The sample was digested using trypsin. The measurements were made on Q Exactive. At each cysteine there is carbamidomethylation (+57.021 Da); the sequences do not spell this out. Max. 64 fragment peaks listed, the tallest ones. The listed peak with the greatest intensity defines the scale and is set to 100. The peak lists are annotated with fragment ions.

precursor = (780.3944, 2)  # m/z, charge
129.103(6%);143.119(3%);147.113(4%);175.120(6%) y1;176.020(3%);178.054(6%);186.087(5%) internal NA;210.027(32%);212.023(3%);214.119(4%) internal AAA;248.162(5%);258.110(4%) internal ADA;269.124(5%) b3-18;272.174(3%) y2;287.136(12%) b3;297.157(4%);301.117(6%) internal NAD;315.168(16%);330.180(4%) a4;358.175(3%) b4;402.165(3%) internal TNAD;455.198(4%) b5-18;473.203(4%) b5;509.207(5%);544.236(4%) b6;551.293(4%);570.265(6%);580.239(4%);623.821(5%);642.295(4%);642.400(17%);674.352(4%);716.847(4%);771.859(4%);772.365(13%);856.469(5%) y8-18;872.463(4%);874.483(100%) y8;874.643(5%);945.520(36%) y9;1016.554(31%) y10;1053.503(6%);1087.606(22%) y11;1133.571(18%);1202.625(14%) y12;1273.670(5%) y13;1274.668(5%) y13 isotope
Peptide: ATNADAAAPALSSFPR
Probability: 99%
Modifications: none
Elemental formula: C67H106N20O23
Explained intensity: 61%
Precursor neutral mass: 1558.774 Da
Stretches of unproven order: A1-N3, P9-F14